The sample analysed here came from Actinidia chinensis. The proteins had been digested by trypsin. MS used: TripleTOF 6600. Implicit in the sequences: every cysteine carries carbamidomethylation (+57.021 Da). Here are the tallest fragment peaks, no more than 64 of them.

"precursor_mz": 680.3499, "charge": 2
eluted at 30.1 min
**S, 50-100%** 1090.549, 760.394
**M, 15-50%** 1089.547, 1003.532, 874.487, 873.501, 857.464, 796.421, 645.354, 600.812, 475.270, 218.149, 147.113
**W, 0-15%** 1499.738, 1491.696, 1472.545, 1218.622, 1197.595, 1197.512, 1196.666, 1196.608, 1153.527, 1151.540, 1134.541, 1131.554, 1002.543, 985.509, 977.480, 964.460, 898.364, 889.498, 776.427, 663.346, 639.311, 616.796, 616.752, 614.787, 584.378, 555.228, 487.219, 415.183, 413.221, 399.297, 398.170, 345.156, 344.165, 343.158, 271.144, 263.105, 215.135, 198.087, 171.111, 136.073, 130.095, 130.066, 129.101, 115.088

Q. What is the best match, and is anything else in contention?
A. AAQSEIDAVAWAK, 99%

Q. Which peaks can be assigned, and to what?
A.
y1	147.113
y2	218.149
y4	475.270
y7	760.394
y9	1002.543
y10	1089.547
b3	271.144
b5	487.219
y9-NH3	985.509
a2	115.088